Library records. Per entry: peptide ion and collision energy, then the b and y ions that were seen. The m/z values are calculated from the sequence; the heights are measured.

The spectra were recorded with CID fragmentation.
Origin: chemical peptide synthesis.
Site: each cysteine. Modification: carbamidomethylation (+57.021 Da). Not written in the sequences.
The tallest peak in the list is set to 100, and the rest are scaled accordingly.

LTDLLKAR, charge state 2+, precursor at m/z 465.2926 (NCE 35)
(175.119,23.4%) <y1>
(215.139,15.6%) <b2>
(246.156,21.9%) <y2>
(300.713,10.9%) <y5²⁺>
(330.166,29.7%) <b3>
(358.227,73.4%) <y6²⁺>
(374.251,51.6%) <y3>
(378.237,1.6%) <b7²⁺>
(408.751,100.0%) <y7²⁺>
(443.250,43.8%) <b4>
(487.335,59.4%) <y4>
(556.334,9.4%) <b5>
(600.419,32.8%) <y5>
(684.429,3.1%) <b6>
(715.446,67.2%) <y6>
(755.466,9.4%) <b7>
(816.494,9.4%) <y7>

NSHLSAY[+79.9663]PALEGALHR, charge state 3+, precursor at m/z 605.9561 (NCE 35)
(175.119,4.0%) <y1>
(202.082,3.0%) <b2>
(213.135,4.0%) <y3²⁺>
(226.616,3.0%) <b4²⁺>
(248.653,4.0%) <y4²⁺>
(277.164,10.0%) <y5²⁺>
(305.651,1.0%) <b6²⁺>
(312.178,10.0%) <y2>
(339.141,6.0%) <b3>
(341.685,12.0%) <y6²⁺>
(398.227,21.0%) <y7²⁺>
(425.262,16.0%) <y3>
(427.166,5.0%) <b7²⁺>
(433.746,5.0%) <y8²⁺>
(452.225,14.0%) <b4>
(475.692,16.0%) <b8²⁺>
(482.272,30.0%) <y9²⁺>
(496.299,18.0%) <y4>
(511.211,27.0%) <b9²⁺>
(539.257,100.0%) <b5>
(553.320,70.0%) <y5>
(567.753,27.0%) <b10²⁺>
(603.787,1.0%) <y10²⁺>
(610.294,2.0%) <b6>
(632.274,11.0%) <b11²⁺>
(639.306,10.0%) <y11²⁺>
(660.785,5.0%) <b12²⁺>
(682.363,78.0%) <y6>
(696.303,11.0%) <b13²⁺>
(739.364,28.0%) <y13²⁺>
(752.845,10.0%) <b14²⁺>
(795.447,23.0%) <y7>
(807.893,18.0%) <y14²⁺>
(821.375,19.0%) <b15²⁺>
(851.409,10.0%) <y15²⁺>
(853.324,22.0%) <b7>
(866.484,8.0%) <y8>
(950.377,6.0%) <b8>
(963.537,7.0%) <y9>
(1021.414,21.0%) <b9>
(1134.498,3.0%) <b10>
(1263.541,2.0%) <b11>

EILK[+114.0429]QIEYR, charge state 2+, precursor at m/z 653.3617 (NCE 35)
(243.134,9.0%) <b2>
(338.182,63.0%) <y2>
(354.687,2.0%) <y5²⁺>
(356.218,13.0%) <b3>
(467.225,68.0%) <y3>
(475.756,43.0%) <y6²⁺>
(484.774,14.0%) <b7²⁺>
(532.298,100.0%) <y7²⁺>
(580.309,75.0%) <y4>
(588.840,7.0%) <y8²⁺>
(598.356,13.0%) <b4>
(708.367,99.0%) <y5>
(726.414,9.0%) <b5>
(839.499,14.0%) <b6>
(950.505,42.0%) <y6>
(968.541,16.0%) <b7>
(1063.589,12.0%) <y7>
(1131.604,8.0%) <b8>

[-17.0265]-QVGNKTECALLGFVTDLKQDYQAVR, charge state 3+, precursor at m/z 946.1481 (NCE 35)
(318.677,1.0%) <y5²⁺>
(345.224,5.0%) <y3>
(370.682,2.0%) <b7²⁺>
(382.172,3.0%) <b4>
(440.220,3.0%) <y7²⁺>
(450.698,2.0%) <b8²⁺>
(473.283,6.0%) <y4>
(486.216,4.0%) <b9²⁺>
(504.267,14.0%) <y8²⁺>
(510.267,5.0%) <b5>
(542.758,3.0%) <b10²⁺>
(560.809,19.0%) <y9²⁺>
(599.300,8.0%) <b11²⁺>
(611.315,11.0%) <b6>
(618.323,7.0%) <y10²⁺>
(627.811,14.0%) <b12²⁺>
(636.346,58.0%) <y5>
(668.846,20.0%) <y11²⁺>
(701.345,5.0%) <b13²⁺>
(718.381,16.0%) <y12²⁺>
(740.357,12.0%) <b7>
(750.879,3.0%) <b14²⁺>
(751.373,35.0%) <y6>
(791.915,13.0%) <y13²⁺>
(801.403,6.0%) <b15²⁺>
(820.426,40.0%) <y14²⁺>
(858.917,6.0%) <b16²⁺>
(876.968,26.0%) <y15²⁺>
(879.432,82.0%) <y7>
(900.388,7.0%) <b8>
(915.459,24.0%) <b17²⁺>
(933.510,12.0%) <y16²⁺>
(969.028,4.0%) <y17²⁺>
(971.425,11.0%) <b9>
(979.506,2.0%) <b18²⁺>
(1007.527,40.0%) <y8>
(1043.536,14.0%) <b19²⁺>
(1049.043,42.0%) <y18²⁺>
(1084.509,20.0%) <b10>
(1101.049,12.0%) <b20²⁺>
(1113.565,49.0%) <y19²⁺>
(1120.611,21.0%) <y9>
(1164.089,100.0%) <y20²⁺>
(1182.581,5.0%) <b21²⁺>
(1197.593,14.0%) <b11>
(1228.136,4.0%) <y21²⁺>
(1235.638,15.0%) <y10>
(1246.610,2.0%) <b22²⁺>
(1254.615,15.0%) <b12>
(1282.129,2.0%) <b23²⁺>
(1313.668,2.0%) <y23²⁺>
(1331.663,9.0%) <b24²⁺>
(1336.686,32.0%) <y11>
(1401.683,7.0%) <b13>
(1435.754,9.0%) <y12>
(1500.752,4.0%) <b14>
(1582.822,3.0%) <y13>
(1601.799,1.0%) <b15>
(1639.844,6.0%) <y14>
(1716.826,8.0%) <b16>
(1752.928,2.0%) <y15>
(1829.910,2.0%) <b17>

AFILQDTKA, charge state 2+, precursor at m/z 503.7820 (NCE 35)
(219.113,35.7%) <b2>
(319.198,14.3%) <y3>
(332.197,50.0%) <b3>
(434.225,28.6%) <y4>
(445.281,42.8%) <b4>
(459.258,100.0%) <b8²⁺>
(468.263,14.3%) <y8²⁺>
(562.283,50.0%) <y5>
(573.340,57.1%) <b5>
(675.367,78.6%) <y6>
(688.366,14.3%) <b6>
(788.451,71.4%) <y7>
(789.414,57.1%) <b7>
(917.509,7.1%) <b8>